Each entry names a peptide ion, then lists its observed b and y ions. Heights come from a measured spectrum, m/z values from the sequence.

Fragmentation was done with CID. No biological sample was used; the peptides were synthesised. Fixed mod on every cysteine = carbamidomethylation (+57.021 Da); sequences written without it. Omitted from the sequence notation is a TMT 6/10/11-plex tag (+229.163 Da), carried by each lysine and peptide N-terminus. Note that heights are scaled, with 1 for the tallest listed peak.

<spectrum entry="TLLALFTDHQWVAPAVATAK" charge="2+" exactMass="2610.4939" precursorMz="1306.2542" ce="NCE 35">
<Mz>376.276 444.302 447.313 548.361 557.386 619.398 628.423 685.388 718.466 741.507 778.427 789.503 827.961 862.470 863.480 886.556 888.576 936.004 947.525 957.593 989.623 992.546 997.059 1028.065 1032.578 1056.661 1084.607 1104.650 1141.149 1241.709 1242.741 1369.768 1370.799 1507.858 1555.847 1622.885 1654.915 1723.933 1725.953 1871.001 1894.042 1984.085 1993.111</Mz>
<I>0.040 0.090 0.090 0.140 0.190 0.220 0.320 0.040 0.110 0.360 0.030 0.040 0.050 0.010 0.100 1.000 0.270 0.010 0.020 0.750 0.120 0.030 0.010 0.030 0.020 0.280 0.040 0.770 0.060 0.270 0.510 0.360 0.330 0.550 0.270 0.120 0.450 0.190 0.520 0.130 0.040 0.050 0.070</I>
<ann>"y1+" "b2+" "y2+" "y3+" "b3+" "y4+" "b4+" "b10++" "y5+" "b5+" "b11++" "y6+" "b12++" "y14++" "b13++" "y7+" "b6+" "y15++" "b15++" "y8+" "b7+" "y16++" "b16++" "y17++" "b17++" "y9+" "y18++" "b8+" "y19++" "b9+" "y10+" "b10+" "y11+" "y12+" "b11+" "y13+" "b12+" "y14+" "b13+" "y15+" "b15+" "y16+" "b16+"</ann>
</spectrum>

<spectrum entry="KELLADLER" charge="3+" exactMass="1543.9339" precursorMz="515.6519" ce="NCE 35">
<Mz>175.119 294.218 358.739 415.243 417.246 471.823 507.342 532.273 564.855 603.310 621.397 685.918 716.394 829.555 958.520</Mz>
<I>0.080 0.020 0.140 0.100 0.350 0.090 0.050 0.010 1.000 0.040 0.120 0.310 0.050 0.050 0.010</I>
<ann>"y1+" "b1++" "b2++" "y7++" "y3+" "b4++" "b5++" "y4+" "b6++" "y5+" "b7++" "b8++" "y6+" "b3+" "y8+"</ann>
</spectrum>

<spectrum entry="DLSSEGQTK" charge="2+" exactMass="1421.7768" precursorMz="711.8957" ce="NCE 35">
<Mz>331.705 345.197 376.276 458.281 477.323 483.259 539.801 545.313 605.382 632.345 662.403 761.388 791.446 818.409 878.478 946.468 965.510 1047.516 1078.594</Mz>
<I>0.030 0.660 0.280 0.320 0.230 0.010 0.030 0.320 0.080 0.230 1.000 0.590 0.230 0.110 0.350 0.320 0.660 0.180 0.550</I>
<ann>"y4++" "b1+" "y1+" "b2+" "y2+" "y7++" "y8++" "b3+" "y3+" "b4+" "y4+" "b5+" "y5+" "b6+" "y6+" "b7+" "y7+" "b8+" "y8+"</ann>
</spectrum>

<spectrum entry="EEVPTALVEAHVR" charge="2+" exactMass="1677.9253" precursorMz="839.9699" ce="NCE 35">
<Mz>355.701 359.213 411.246 482.283 488.255 546.812 587.324 611.326 684.377 703.380 710.394 752.914 785.424 823.478 856.461 894.516 969.545 995.563 1068.614 1092.616 1191.684 1197.656 1268.694 1320.727 1405.752 1504.821</Mz>
<I>0.010 0.140 0.030 0.250 0.650 0.020 0.580 0.090 0.030 0.080 0.080 0.090 0.090 0.080 0.070 0.030 0.130 0.030 0.090 1.000 0.240 0.170 0.120 0.100 0.030 0.050</I>
<ann>"y6++" "b1+" "y3+" "y4+" "b2+" "y10++" "b3+" "y5+" "b4+" "b11++" "y6+" "b12++" "b5+" "y7+" "b6+" "y8+" "b7+" "y9+" "b8+" "y10+" "y11+" "b9+" "b10+" "y12+" "b11+" "b12+"</ann>
</spectrum>

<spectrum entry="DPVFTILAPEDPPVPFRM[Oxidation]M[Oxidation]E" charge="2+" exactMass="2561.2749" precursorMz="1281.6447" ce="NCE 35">
<Mz>541.318 688.387 745.301 789.434 842.354 887.431 902.518 937.955 941.422 1011.489 1015.603 1038.475 1061.083 1086.640 1109.550 1134.600 1135.527 1208.118 1250.554 1312.735 1427.762 1476.650 1547.687 1660.771 1720.936 1773.855</Mz>
<I>0.040 0.050 0.020 0.060 0.040 0.020 0.130 0.010 0.010 0.010 0.260 0.010 0.010 0.530 0.020 0.080 1.000 0.150 0.130 0.030 0.980 0.100 0.050 0.030 0.020 0.010</I>
<ann>"b3+" "b4+" "y5+" "b5+" "y6+" "y15++" "b6+" "y16++" "y7+" "y17++" "b7+" "y8+" "b17++" "b8+" "y19++" "b18++" "y9+" "b19++" "y10+" "b10+" "b11+" "y12+" "y13+" "y14+" "b14+" "y15+"</ann>
</spectrum>

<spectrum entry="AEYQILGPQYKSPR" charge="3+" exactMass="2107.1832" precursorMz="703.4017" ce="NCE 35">
<Mz>272.172 301.207 359.204 430.250 440.266 552.822 581.333 593.313 637.875 694.417 716.462 721.372 758.446 834.456 839.978 875.501 879.525 904.499 919.017 947.540 967.543 1004.561 1007.584 1101.614 1104.636 1161.658 1229.673 1274.742 1387.826</Mz>
<I>0.083 0.194 0.111 0.417 0.056 0.667 0.833 0.278 1.000 0.556 0.139 0.972 0.306 0.750 0.750 0.333 0.139 0.444 0.306 0.611 0.361 0.417 0.111 0.056 0.333 0.556 0.083 0.194 0.028</I>
<ann>"y2+" "b1+" "y3+" "b2+" "y5++" "y7++" "y8++" "b3+" "y9++" "y10++" "y4+" "b4+" "y11++" "b5+" "y12++" "b11++" "y5+" "y13++" "b12++" "b6+" "b13++" "b7+" "y6+" "b8+" "y7+" "y8+" "b9+" "y9+" "y10+"</ann>
</spectrum>

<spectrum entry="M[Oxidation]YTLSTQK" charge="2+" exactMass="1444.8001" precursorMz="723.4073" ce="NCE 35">
<Mz>376.276 605.382 641.317 692.414 805.498 906.546 1069.609 1070.539</Mz>
<I>0.010 0.010 0.020 1.000 0.010 0.010 0.020 0.020</I>
<ann>"y1+" "y3+" "b3+" "y4+" "y5+" "y6+" "y7+" "b7+"</ann>
</spectrum>

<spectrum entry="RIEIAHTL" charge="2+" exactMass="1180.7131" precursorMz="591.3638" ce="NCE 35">
<Mz>233.150 370.208 371.245 386.271 398.732 406.763 441.246 475.293 499.355 525.817 554.330 628.398 683.372 741.482 796.456 812.519 949.578</Mz>
<I>0.030 0.050 0.030 0.040 0.040 0.040 0.030 1.000 0.080 0.810 0.170 0.130 0.020 0.110 0.060 0.260 0.060</I>
<ann>"y2+" "y3+" "b4++" "b1+" "y7++" "b5++" "y4+" "b6++" "b2+" "b7++" "y5+" "b3+" "y6+" "b4+" "y7+" "b5+" "b6+"</ann>
</spectrum>

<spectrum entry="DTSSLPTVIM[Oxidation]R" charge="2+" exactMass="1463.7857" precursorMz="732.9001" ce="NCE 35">
<Mz>322.154 345.197 446.245 533.277 620.309 845.491 931.493 932.523 1019.555 1030.562 1120.603 1143.646 1290.681</Mz>
<I>0.200 0.600 0.400 0.400 1.000 0.200 0.200 0.200 0.400 0.600 0.600 0.600 0.800</I>
<ann>"y2+" "b1+" "b2+" "b3+" "b4+" "y7+" "b7+" "y8+" "y9+" "b8+" "y10+" "b9+" "b10+"</ann>
</spectrum>

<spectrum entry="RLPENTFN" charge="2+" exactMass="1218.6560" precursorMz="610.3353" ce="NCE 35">
<Mz>280.129 363.229 381.177 386.271 420.250 470.774 495.220 499.355 544.309 596.408 624.262 721.315 725.451 834.399 839.494 940.541 1087.610</Mz>
<I>0.050 0.170 0.010 0.100 0.110 0.380 0.080 0.100 1.000 0.040 0.020 0.070 0.100 0.040 0.040 0.080 0.050</I>
<ann>"y2+" "b4++" "y3+" "b1+" "b5++" "b6++" "y4+" "b2+" "b7++" "b3+" "y5+" "y6+" "b4+" "y7+" "b5+" "b6+" "b7+"</ann>
</spectrum>

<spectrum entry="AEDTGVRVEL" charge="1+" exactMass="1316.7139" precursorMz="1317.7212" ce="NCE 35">
<Mz>430.250 516.314 545.277 646.325 672.404 703.346 773.452 802.414 888.479 958.516 1017.521 1057.584 1186.627</Mz>
<I>0.010 0.010 0.060 0.020 0.030 0.040 1.000 0.050 0.220 0.110 0.020 0.050 0.330</I>
<ann>"b2+" "y4+" "b3+" "b4+" "y6+" "b5+" "y7+" "b6+" "y8+" "b7+" "y9+" "b8+" "b9+"</ann>
</spectrum>

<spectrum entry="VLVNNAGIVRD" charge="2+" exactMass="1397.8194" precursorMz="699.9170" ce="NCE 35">
<Mz>290.146 315.682 329.239 372.704 389.214 429.725 442.323 479.259 502.298 535.801 541.391 559.320 630.357 633.398 655.434 744.400 769.477 840.514 858.443 897.536 957.511 1010.620 1070.595 1109.688</Mz>
<I>0.020 0.010 0.400 0.060 0.040 0.010 0.400 0.010 0.030 0.030 0.350 0.100 0.130 1.000 0.530 0.120 0.170 0.180 0.400 0.380 0.420 0.270 0.840 0.110</I>
<ann>"y2+" "y6++" "b1+" "y7++" "y3+" "y8++" "b2+" "y9++" "y4+" "y10++" "b3+" "y5+" "y6+" "b10++" "b4+" "y7+" "b5+" "b6+" "y8+" "b7+" "y9+" "b8+" "y10+" "b9+"</ann>
</spectrum>

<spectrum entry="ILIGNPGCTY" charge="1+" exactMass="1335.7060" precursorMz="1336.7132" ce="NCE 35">
<Mz>456.338 569.422 597.234 626.444 711.277 740.487 768.298 837.540 881.382 894.561 994.466 1054.592 1155.639</Mz>
<I>0.230 0.330 0.210 0.200 0.020 1.000 0.020 0.060 0.040 0.100 0.140 0.310 0.330</I>
<ann>"b2+" "b3+" "y5+" "b4+" "y6+" "b5+" "y7+" "b6+" "y8+" "b7+" "y9+" "b8+" "b9+"</ann>
</spectrum>

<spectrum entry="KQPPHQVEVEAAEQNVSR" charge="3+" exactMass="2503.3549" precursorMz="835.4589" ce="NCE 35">
<Mz>262.151 294.218 358.247 361.219 366.685 406.773 455.300 475.262 502.244 523.829 551.778 587.428 603.321 616.299 637.393 665.833 701.914 715.487 729.863 732.363 751.448 798.392 803.401 812.539 815.969 846.919 851.488 874.438 887.007 895.445 909.592 951.528 959.474 1003.480 1015.557 1046.651 1072.579 1102.549 1122.113 1165.629 1174.710 1231.591 1330.660 1458.718 1595.777 1692.830 1789.883</Mz>
<I>0.010 0.010 0.090 0.020 0.020 0.060 0.020 0.040 0.030 0.330 0.010 0.590 0.150 0.040 0.290 0.020 0.420 0.350 0.030 0.170 0.380 0.100 1.000 0.060 0.370 0.020 0.220 0.220 0.250 0.290 0.020 0.110 0.020 0.270 0.050 0.110 0.190 0.220 0.060 0.070 0.620 0.240 0.180 0.070 0.010 0.020 0.030</I>
<ann>"y2+" "b1++" "b2++" "y3+" "y6++" "b3++" "b4++" "y4+" "y9++" "b5++" "y10++" "b1+" "y5+" "y11++" "b7++" "y12++" "b8++" "b2+" "y13++" "y6+" "b9++" "y14++" "y7+" "b3+" "b10++" "y15++" "b11++" "y8+" "b12++" "y16++" "b4+" "b13++" "y17++" "y9+" "b14++" "b5+" "b15++" "y10+" "b16++" "b17++" "b6+" "y11+" "y12+" "y13+" "y14+" "y15+" "y16+"</ann>
</spectrum>